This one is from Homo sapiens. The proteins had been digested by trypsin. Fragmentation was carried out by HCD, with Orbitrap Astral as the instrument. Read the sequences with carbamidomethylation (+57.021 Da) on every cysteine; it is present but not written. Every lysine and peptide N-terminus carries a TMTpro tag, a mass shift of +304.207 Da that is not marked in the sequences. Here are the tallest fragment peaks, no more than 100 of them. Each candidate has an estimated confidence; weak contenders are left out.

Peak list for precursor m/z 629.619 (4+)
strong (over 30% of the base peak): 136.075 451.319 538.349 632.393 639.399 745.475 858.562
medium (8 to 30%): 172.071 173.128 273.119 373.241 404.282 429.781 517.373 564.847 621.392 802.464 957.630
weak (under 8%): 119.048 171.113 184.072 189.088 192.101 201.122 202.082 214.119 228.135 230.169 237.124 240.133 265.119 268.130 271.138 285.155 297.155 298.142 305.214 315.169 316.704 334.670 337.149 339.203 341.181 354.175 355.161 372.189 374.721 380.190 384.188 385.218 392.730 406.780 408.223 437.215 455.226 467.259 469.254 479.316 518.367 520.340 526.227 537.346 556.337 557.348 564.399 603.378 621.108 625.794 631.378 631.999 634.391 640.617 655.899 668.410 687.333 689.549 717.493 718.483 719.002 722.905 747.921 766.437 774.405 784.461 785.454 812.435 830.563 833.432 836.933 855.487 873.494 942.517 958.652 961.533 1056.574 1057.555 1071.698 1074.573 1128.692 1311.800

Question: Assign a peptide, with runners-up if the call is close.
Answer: {"VLDLIVNGISINSAYTSK": "high, 99%"}

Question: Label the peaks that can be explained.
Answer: 136.075 [Imm-Y], 171.113 [internal GI], 172.071 [internal NG], 173.128 [internal IS-CO], 184.072 [internal NS-H2O], 189.088 [internal TS], 201.122 [internal IS], 202.082 [internal NS], 214.119 [internal VN], 228.135 [internal IN], 237.124 [internal YT-CO], 265.119 [internal YT], 271.138 [internal VNG], 273.119 [internal NSA], 285.155 [internal NGI], 305.214 [intact tag], 372.189 [internal NGIS], 392.730 [y4-H2O²⁺], 404.282 [b1], 451.319 [y1], 520.340 [y2-H2O], 538.349 [y2], 621.392 [y3-H2O], 632.393 [b3], 639.399 [y3], 722.905 [y11²⁺], 745.475 [b4], 802.464 [y4], 830.563 [a5], 855.487 [y5-H2O], 858.562 [b5], 873.494 [y5], 942.517 [y6-H2O], 957.630 [b6], 1057.555 [y7-NH3], 1074.573 [y7], 1128.692 [b8]